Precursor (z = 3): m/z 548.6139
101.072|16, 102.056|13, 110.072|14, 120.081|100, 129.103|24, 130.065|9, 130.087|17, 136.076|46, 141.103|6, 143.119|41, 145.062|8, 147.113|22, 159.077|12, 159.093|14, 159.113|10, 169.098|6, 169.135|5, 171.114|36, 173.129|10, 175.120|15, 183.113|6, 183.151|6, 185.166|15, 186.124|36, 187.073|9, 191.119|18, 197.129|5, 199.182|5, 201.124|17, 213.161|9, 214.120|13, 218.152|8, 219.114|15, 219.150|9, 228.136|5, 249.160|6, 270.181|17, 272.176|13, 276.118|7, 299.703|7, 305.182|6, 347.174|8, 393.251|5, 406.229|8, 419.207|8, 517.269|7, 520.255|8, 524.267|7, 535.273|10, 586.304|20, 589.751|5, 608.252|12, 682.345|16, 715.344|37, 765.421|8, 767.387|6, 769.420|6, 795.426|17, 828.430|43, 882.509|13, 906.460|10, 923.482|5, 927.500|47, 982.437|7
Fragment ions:
101.072: immonium Q
102.056: immonium E
120.081: immonium F
129.103: y_1-H2O
130.087: y_1-NH3
147.113: y_1
191.119: a_2
201.124: y_2-NH3
218.152: y_2
219.114: b_2
305.182: y_3
406.229: y_4
517.269: y_5-H2O
535.273: y_5
608.252: b_6
682.345: y_6
795.426: y_7
906.460: y_8-NH3
923.482: y_8
Candidates, best first:
1. FAGQM[Oxidation]GIQLFETSAK (99%)
Chemical formula: C73H114N18O23S | Error: +10.6 ppm | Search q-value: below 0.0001 | From protein: Ras-related protein Rab-35 (RAB35, Q15286) | Order not fixed by the main ion series: F1-A2, G3-G6
Probable co-eluting peptide: AVVLEYFTR, 2+, precursor 549.31. Ions: b_2 171.114, y_1 175.120, b_3 270.181, y_4 586.304, y_5 715.344, y_6 828.430, y_7 927.500

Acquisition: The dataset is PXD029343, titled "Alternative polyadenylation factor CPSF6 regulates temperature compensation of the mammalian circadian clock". This one is from Homo sapiens. Digest: trypsin. Acquisition: HCD on Q Exactive HF.